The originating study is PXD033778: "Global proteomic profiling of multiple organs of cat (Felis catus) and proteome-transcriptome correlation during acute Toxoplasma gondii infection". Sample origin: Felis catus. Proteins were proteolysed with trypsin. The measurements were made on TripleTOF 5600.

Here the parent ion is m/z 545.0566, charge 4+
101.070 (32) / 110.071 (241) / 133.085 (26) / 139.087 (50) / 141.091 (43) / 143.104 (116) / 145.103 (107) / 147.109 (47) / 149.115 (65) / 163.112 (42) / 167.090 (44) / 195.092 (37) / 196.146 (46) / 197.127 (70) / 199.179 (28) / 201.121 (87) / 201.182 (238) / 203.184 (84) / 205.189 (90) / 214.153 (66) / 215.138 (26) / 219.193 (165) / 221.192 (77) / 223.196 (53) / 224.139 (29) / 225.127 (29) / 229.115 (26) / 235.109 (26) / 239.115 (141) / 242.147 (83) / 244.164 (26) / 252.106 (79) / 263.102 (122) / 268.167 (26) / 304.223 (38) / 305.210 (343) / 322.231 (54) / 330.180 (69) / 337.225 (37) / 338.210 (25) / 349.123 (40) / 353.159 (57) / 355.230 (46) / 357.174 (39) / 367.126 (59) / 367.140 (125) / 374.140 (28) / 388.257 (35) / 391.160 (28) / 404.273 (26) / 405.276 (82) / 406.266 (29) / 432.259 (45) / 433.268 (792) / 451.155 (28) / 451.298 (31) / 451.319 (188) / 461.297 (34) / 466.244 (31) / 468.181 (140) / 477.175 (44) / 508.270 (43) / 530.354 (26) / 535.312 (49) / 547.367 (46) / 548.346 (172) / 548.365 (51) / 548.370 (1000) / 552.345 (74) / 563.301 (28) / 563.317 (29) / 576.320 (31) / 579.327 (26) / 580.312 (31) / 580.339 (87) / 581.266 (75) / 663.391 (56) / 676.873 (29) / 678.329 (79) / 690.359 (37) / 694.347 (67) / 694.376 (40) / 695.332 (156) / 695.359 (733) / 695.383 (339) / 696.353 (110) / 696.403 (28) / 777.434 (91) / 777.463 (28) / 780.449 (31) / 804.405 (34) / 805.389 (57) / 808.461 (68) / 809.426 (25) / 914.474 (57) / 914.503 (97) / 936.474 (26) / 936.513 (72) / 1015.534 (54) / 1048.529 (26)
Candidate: [+304.2054]-QFDIQLLTHNDPK[+304.2054] - 99%
PTMs: an iTRAQ 8-plex tag on the N-terminus and an iTRAQ 8-plex tag on K13
Chemical formula: C84[13C]14H157N25[15N]2O28
Calculated mass: 2176.2102 Da
Precursor error: -5.9 ppm
Intensity explained: 57%
Bonds covered: 11 of 12
Protein: GCS light chain (DNTTIP2, A0ABI7XXN5)
Residues: 184-196
Order not fixed by the main ion series: none
Peak annotations:
  451.32 y1
  548.37 y2
  663.39 y3
  777.43 y4
  914.50 y5
  1015.53 y6
  508.27 y6++
  433.27 b1
  580.34 b2
  695.36 b3
  808.46 b4
  936.51 b5
  676.87 y9-NH3++
  563.32 b2-NH3
  678.33 b3-NH3
  405.28 a1
  552.35 a2
  780.45 a4
  197.13 int(LT-H2O)
  201.12 int(DI-CO)
  214.15 int(IQ-CO)
  215.14 int(LT)
  229.12 int(DI)
  235.11 int(FD-CO)
  239.12 int(TH)
  242.15 int(IQ)
  252.11 int(HN)
  263.10 int(FD)
  355.23 int(IQL)
  357.17 int(DIQ)
  468.18 int(THND)
  101.07 imm. Q
  110.07 imm. H
  305.21 intact tag